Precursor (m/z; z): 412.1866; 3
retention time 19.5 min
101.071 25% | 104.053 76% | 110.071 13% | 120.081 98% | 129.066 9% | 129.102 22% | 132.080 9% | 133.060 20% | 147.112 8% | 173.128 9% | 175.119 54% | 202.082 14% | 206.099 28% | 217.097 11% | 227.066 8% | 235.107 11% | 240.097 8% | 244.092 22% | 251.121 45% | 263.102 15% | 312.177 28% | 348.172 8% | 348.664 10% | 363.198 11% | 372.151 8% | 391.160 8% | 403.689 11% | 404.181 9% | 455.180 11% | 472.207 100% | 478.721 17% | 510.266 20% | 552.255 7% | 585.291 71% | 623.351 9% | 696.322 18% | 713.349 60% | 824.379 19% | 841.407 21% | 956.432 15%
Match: MFDQQIC[Carbamidomethyl]HR
Confidence in the match: 99%
Mods: carbamidomethylation on C7
Calculated mass: 1233.5383 Da
Mass error: -0.3 ppm
Explained intensity: 78%
Bond coverage: 8 of 8
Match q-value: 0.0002
Taxon: Homo sapiens
Precursor neutral mass: 1233.538 Da
Residues the ladder does not order: none
Ions assigned:
* 472.207 = y3
* 120.081 = imm. F
* 104.053 = imm. M
* 585.291 = y4
* 713.349 = y5
* 175.119 = y1
* 251.121 = a2
* 312.177 = y2
* 101.071 = imm. Q
* 244.092 = int DQ
* 841.407 = y6
* 824.379 = y6-NH3
* 696.322 = y5-NH3
* 478.721 = y7^2+
* 263.102 = int FD
* 956.432 = y7
* 110.071 = imm. H
* 455.180 = y3-NH3
* 235.107 = int FD-CO
* 348.664 = y5-NH3^2+
* 372.151 = int DQQ
* 391.160 = int FDQ
* 552.255 = y8^2+

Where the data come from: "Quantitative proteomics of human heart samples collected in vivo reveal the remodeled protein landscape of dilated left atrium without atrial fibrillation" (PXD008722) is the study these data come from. The sample material stems from Homo sapiens. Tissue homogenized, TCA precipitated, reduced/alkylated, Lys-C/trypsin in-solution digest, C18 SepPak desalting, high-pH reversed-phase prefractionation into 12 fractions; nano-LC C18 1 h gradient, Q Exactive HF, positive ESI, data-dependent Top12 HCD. Recorded for this sample: material: right atrium biopsy; clinical group: mitral valve regurgitation; fraction: 11. Cleavage enzyme: trypsin. The experiment used HCD for fragmentation.